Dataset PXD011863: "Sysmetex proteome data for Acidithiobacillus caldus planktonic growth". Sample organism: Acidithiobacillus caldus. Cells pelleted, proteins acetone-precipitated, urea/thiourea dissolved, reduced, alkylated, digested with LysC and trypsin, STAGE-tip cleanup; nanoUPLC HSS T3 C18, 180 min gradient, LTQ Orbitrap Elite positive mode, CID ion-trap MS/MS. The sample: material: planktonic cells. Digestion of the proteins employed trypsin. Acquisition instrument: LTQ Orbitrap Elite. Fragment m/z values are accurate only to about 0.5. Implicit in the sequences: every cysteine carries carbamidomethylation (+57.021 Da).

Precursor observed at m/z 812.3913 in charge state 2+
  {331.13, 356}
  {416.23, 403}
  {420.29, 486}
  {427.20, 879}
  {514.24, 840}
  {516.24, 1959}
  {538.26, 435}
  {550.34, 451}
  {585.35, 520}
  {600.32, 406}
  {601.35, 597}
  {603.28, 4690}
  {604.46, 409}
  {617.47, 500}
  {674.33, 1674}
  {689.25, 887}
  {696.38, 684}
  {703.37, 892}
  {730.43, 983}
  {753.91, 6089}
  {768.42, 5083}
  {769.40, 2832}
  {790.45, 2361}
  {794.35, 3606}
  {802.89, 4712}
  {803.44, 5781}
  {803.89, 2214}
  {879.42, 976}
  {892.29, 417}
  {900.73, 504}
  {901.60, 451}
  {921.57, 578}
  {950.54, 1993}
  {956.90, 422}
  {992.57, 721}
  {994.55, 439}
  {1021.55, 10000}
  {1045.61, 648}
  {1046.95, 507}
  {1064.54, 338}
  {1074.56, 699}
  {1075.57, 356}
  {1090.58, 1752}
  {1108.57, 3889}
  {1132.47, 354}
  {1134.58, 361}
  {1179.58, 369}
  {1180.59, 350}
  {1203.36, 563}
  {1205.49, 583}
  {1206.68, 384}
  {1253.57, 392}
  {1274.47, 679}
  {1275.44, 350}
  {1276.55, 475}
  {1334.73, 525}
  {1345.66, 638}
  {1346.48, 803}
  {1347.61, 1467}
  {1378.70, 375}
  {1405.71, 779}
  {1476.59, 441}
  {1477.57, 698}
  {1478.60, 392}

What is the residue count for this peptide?
The peptide has 16 residues.

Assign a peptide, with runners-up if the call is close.
1) LPLPEEEAAASPEAEA, probability 99%

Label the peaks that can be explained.
516.24 [y(5)], 550.34 [b(5)], 585.35 [y(6)-H2O], 603.28 [y(6)], 604.46 [y(6) isotope], 674.33 [y(7)], 790.45 [b(7)-H2O], 803.44 [p-H2O 2+], 879.42 [b(8)], 950.54 [b(9)], 1021.55 [b(10)], 1074.56 [y(11)], 1075.57 [y(11) isotope], 1090.58 [b(11)-H2O], 1108.57 [b(11)], 1205.49 [b(12)], 1206.68 [b(12) isotope], 1334.73 [b(13)], 1405.71 [b(14)]

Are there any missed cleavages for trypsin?
Zero missed sites.

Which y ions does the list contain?
y5, y6, y7 and y11.